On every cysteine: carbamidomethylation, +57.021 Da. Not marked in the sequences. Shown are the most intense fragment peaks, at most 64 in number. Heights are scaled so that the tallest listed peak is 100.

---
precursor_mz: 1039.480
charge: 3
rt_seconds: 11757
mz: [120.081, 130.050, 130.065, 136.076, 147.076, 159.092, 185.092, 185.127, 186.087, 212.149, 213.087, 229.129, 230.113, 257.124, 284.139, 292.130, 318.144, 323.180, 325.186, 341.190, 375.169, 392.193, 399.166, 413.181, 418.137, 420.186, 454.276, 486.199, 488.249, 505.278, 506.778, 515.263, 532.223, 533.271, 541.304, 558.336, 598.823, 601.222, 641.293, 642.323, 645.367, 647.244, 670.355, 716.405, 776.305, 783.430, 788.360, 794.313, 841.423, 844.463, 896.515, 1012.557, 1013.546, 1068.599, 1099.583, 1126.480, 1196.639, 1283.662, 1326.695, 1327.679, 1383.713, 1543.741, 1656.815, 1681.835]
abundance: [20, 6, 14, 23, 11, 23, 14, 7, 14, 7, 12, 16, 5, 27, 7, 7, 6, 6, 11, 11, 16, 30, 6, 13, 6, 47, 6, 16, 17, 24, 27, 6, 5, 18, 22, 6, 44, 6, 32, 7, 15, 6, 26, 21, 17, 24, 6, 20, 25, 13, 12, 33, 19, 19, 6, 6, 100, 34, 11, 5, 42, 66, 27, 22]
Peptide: TQCAADFPWELDPDWSPSPAQASGAAALR with an M+1 precursor
Chance of being right: 90%
Molecular formula: C137H199N37O45S
Source protein: Prolyl 3-hydroxylase 1 (P3H1, Q32P28)
Position in protein: 77-105
Protein's organism: Homo sapiens
Precursor neutral mass: 3115.418 Da (M+1 peak)
Order not shown by the fragments: T1-Q2, C3-A5, P8-D12, P13-W15, P19-A20, G24-R29
Peak annotations:
Imm-F: 120.081
Imm-W: 159.092
internal SP: 185.092
internal AL: 185.127
b2-NH3: 213.087
b2: 230.113
internal PW: 284.139
internal PDW: 399.166
internal PWE: 413.181
internal CAAD: 418.137
internal PDWS: 486.199
y11++: 506.778
b5: 532.223
y6-NH3: 541.304
y6: 558.336
y13++: 598.823
internal PWELD: 641.293
y7: 645.367
b6: 647.244
y8: 716.405
b7-H2O: 776.305
b7: 794.313
y17++: 841.423
y9: 844.463
y11: 1012.557
y12: 1099.583
y13: 1196.639
y14: 1283.662
y17: 1681.835

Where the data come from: Biological source: Homo sapiens. Experimental condition: material: cells. Digestion: trypsin. Which fragmentation method? HCD.